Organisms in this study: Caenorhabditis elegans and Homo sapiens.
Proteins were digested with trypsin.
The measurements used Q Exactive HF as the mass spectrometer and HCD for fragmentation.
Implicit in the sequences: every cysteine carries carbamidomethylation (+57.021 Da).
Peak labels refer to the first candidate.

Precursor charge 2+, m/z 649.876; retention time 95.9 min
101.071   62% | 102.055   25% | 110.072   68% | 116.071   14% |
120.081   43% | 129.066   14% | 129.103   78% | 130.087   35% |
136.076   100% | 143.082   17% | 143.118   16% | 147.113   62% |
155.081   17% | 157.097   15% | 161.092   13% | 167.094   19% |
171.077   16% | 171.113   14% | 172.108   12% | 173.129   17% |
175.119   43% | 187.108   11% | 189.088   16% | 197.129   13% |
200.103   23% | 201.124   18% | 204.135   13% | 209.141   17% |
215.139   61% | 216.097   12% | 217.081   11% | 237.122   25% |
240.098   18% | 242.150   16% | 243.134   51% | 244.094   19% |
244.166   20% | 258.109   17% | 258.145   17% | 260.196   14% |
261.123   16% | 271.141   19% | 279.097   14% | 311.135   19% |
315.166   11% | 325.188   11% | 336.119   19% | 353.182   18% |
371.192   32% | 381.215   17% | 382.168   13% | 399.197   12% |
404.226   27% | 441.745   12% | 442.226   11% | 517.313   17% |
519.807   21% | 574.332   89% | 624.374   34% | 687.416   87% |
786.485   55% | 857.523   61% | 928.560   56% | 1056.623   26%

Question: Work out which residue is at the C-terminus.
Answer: Arginine (R)

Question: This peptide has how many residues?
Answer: A total of 13 residues.

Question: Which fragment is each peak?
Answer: 175.12 = y1 +R | 404.23 = y4 +GTA | 517.31 = y5 +I | 574.33 = y6 +G | 687.42 = y7 +L | 786.49 = y8 +V | 857.52 = y9 +A | 928.56 = y10 +A | 1056.62 = y11 +Q | 243.13 = b2 +LE | 371.19 = b3 +Q | 442.23 = b4 +A | 519.81 = y11-H2O^2 | 353.18 = b3-H2O | 215.14 = a2 | 242.15 = int AAV | 271.14 = int QAA | 101.07 = imm Q | 102.06 = imm E

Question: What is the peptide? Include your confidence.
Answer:
1) LEQAAVLGIGTAR (secure)

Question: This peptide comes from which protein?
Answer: Beta-lactamase-related domain-containing protein (lact-4, Q21523, Caenorhabditis elegans), residues 303 to 315.

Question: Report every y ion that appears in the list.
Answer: y1, y4, y5, y6, y7, y8, y9, y10 and y11.

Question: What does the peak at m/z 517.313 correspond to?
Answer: The ion y5 accounts for m/z 517.313: the last 5 residues (IGTAR), charge 1+.